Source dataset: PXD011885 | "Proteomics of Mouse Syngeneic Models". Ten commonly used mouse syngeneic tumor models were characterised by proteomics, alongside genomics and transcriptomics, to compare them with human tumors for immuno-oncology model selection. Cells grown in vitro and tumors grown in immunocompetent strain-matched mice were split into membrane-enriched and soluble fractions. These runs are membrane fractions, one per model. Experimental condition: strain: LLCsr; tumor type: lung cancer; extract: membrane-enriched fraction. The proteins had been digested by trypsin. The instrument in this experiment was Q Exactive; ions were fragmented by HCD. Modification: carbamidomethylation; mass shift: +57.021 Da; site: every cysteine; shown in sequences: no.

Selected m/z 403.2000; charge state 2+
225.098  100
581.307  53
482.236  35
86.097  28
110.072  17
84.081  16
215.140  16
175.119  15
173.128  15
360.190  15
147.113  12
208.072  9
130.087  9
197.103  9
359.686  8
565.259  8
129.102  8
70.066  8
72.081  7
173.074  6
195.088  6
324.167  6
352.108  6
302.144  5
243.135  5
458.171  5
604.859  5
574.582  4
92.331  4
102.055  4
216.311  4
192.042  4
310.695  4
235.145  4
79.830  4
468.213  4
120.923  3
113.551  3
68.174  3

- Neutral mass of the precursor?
  First m/z − 1.00728, then × 2: 804.385 Da.

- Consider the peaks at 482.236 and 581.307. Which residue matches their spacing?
  Gap: 99.071 | Match: valine (V) | Residue mass: 99.068

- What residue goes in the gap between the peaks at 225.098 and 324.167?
  Taking the difference yields 99.069, in agreement with valine (V), residue mass 99.068.

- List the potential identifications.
  SHVYSGR
Estimated probability: 0.90

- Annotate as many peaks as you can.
  175.119 → y1
482.236 → y4
581.307 → y5
359.686 → y6^2+
225.098 → b2
324.167 → b3
302.144 → y3-NH3
197.103 → a2
72.081 → immonium V
110.072 → immonium H

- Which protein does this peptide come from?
  Ott protein (Ott, Q62012), residues 144 to 150; the same sequence is also encoded elsewhere (other genes: 12).

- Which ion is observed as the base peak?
  Peak at m/z 225.098, assigned b2: the first 2 residues (SH), charge 1+.